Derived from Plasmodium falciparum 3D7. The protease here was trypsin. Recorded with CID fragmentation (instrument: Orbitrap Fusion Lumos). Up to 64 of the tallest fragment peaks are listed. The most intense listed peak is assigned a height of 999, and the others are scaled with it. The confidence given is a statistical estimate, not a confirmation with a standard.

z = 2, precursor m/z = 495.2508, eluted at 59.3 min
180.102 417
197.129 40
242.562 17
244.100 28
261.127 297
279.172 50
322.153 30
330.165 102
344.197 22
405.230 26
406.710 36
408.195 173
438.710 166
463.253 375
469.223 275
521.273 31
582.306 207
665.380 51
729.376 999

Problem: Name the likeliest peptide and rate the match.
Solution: LM(+15.99)FIFM(+15.99)R [99%]

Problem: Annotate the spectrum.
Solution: b2-CH4SO (197.129); b2 (261.127); y2 (322.153); b3-CH4SO (344.197); y6-CH4SO++ (406.710); b3 (408.195); y6++ (438.710); p-CH4SO++ (463.253); y3 (469.223); y4 (582.306); y5-CH4SO (665.380); y5 (729.376)

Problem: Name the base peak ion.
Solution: Peak at m/z 729.376, assigned y5: the last 5 residues (FIFMR), charge 1+.